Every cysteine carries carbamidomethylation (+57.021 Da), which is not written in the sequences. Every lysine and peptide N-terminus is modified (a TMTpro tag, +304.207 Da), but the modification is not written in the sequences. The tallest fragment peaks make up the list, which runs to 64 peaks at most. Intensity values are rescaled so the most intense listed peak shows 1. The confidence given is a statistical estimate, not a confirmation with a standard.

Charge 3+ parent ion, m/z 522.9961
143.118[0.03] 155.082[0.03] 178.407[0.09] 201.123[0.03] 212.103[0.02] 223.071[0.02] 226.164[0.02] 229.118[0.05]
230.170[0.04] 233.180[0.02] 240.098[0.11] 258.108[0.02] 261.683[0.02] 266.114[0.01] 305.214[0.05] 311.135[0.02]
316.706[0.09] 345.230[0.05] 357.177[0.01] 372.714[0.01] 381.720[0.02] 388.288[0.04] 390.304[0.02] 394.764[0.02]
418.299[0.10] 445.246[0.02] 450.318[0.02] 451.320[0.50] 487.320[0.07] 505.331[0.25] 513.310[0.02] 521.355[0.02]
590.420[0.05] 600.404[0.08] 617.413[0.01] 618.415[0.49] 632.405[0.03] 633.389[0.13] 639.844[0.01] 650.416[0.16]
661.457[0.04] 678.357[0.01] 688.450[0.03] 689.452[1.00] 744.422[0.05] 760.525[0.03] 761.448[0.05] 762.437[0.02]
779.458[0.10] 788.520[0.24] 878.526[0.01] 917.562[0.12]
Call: LSIAVEQAK
Match probability: 99%
Competing matches: none found
Modified residues: only the fixed ones
Chemical formula: C58[13C]14H125N13[15N]4O20
Monoisotopic mass: 1565.9638 Da
Bond coverage: 8 of 8
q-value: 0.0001
Protein: Actin-related protein 5 (ACTR5, Q9H9F9)
Residues: 364-372
Measured neutral mass: 1565.966 Da
Stretches of unproven order: none
Peak assignments: 201.12 [int SI], 226.16 [y_1++], 229.12 [int VE], 240.10 [int EQ-H2O], 258.11 [int EQ], 261.68 [y_2++], 305.21 [cleaved tag], 357.18 [int VEQ], 381.72 [y_4-NH3++], 390.30 [a_1+], 418.30 [b_1+], 451.32 [y_1+], 487.32 [b_2-H2O+], 505.33 [b_2+], 590.42 [a_3+], 600.40 [b_3-H2O+], 618.42 [b_3+], 632.41 [y_3-H2O+], 633.39 [y_3-NH3+], 650.42 [y_3+], 661.46 [a_4+], 689.45 [b_4+], 760.53 [a_5+], 761.45 [y_4-H2O+], 762.44 [y_4-NH3+], 779.46 [y_4+], 788.52 [b_5+], 878.53 [y_5+], 917.56 [b_6+]

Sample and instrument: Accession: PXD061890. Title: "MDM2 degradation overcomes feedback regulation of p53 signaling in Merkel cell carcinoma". The sample analysed here came from Homo sapiens. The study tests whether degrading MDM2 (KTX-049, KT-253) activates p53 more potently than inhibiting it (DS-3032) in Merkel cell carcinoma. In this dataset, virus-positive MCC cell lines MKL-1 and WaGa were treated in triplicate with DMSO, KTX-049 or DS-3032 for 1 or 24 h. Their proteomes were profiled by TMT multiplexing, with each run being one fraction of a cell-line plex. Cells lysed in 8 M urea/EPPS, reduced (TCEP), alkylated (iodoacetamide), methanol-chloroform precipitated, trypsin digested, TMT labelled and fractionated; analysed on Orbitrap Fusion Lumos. The protease here was trypsin. Setup: Orbitrap Fusion Lumos, HCD.